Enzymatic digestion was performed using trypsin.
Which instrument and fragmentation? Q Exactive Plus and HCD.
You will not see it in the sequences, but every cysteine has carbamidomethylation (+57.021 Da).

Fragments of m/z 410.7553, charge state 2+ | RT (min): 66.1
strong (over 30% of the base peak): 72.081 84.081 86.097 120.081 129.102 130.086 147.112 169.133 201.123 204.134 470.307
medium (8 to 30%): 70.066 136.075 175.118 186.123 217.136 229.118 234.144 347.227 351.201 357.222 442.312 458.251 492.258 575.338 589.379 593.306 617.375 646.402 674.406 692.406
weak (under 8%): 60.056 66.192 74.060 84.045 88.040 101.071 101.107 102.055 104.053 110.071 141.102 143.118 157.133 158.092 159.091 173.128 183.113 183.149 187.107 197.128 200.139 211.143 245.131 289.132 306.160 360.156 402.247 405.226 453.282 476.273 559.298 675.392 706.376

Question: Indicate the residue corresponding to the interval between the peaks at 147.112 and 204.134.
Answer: The gap amounts to 57.022; the matching residue is glycine (G) at residue mass 57.021.

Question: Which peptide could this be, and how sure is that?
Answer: {"RLSIFGK": "90%"}

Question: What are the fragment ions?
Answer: 84.081 immonium K-NH3 | 86.097 immonium L/I | 101.107 immonium K | 120.081 immonium F | 129.102 y1-H2O | 130.086 y1-NH3 | 147.112 y1 | 186.123 y2-H2O | 187.107 y2-NH3 | 204.134 y2 | 351.201 y3 | 357.222 b3 | 442.312 a4 | 453.282 b4-NH3 | 470.307 b4 | 589.379 a5 | 617.375 b5

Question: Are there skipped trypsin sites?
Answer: n = 1; after R1.

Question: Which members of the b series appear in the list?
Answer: b3, b4 and b5.

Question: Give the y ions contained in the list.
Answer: y1, y2 and y3.